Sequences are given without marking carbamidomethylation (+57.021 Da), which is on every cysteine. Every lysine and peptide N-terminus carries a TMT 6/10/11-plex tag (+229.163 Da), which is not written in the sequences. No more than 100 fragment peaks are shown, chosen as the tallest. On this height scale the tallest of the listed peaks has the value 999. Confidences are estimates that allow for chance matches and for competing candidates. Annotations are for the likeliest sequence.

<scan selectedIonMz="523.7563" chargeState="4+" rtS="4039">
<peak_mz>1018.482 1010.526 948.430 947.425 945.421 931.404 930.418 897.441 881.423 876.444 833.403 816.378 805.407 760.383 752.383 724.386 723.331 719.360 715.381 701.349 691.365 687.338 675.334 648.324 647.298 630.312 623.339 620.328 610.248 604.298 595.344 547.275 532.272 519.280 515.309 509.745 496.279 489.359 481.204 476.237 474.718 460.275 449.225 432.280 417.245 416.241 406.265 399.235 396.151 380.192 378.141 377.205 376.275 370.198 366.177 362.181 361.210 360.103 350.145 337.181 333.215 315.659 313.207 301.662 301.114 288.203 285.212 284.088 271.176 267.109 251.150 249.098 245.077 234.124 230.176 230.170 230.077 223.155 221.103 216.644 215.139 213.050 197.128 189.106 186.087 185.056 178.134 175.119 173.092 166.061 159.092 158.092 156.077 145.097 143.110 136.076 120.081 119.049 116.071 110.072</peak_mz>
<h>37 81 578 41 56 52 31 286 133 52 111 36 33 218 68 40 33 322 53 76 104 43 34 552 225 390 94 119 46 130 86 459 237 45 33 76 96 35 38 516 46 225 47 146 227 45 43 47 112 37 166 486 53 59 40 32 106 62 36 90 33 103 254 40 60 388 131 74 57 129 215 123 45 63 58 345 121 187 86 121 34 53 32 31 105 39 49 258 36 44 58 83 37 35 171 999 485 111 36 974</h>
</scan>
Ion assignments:
  110.072 imm H
  120.081 imm F
  136.076 imm Y
  158.092 y1-NH3
  175.119 y1
  223.155 int HL-CO
  230.170 whole tag
  245.077 int DE
  249.098 int EH-H2O
  251.150 int HL
  267.109 int EH
  271.176 y2-NH3
  288.203 y2
  360.103 int DDE
  362.181 int EHL-H2O
  366.177 int HLD
  377.205 b1
  378.141 int EEH-H2O
  380.192 int EHL
  396.151 int EEH
  399.235 y3-H2O
  417.245 y3
  449.225 y7^2
  460.275 b2-CH4SO
  481.204 int HLDD
  496.279 a2
  532.272 y4
  623.339 b3-CH4SO
  647.298 y5
  687.338 b3
  752.383 b4-CH4SO
  760.383 y6
  816.378 b4
  881.423 b5-CH4SO
  897.441 y7
  945.421 b5
  1010.526 y8
  1018.482 b6-CH4SO
Possible identities: {"M[+15.9949]FYEEHLHLDDEIR": "almost certain"}
Theoretical neutral mass: 2090.9934 Da | Precursor error: +1.3 ppm | Explained intensity: 53% | Cleavages seen: 12 of 13 | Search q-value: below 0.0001 | From protein: Acireductone dioxygenase (ADI1, Q9BV57) | Order not shown by the fragments: F2-Y3

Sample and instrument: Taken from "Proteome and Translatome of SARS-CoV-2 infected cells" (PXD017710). Sample organism: Homo sapiens. Experimental condition: run type: fraction series; material: cells; fraction: 2. Digestion was done with trypsin. Spectra were acquired by HCD fragmentation; the instrument was Q Exactive HF.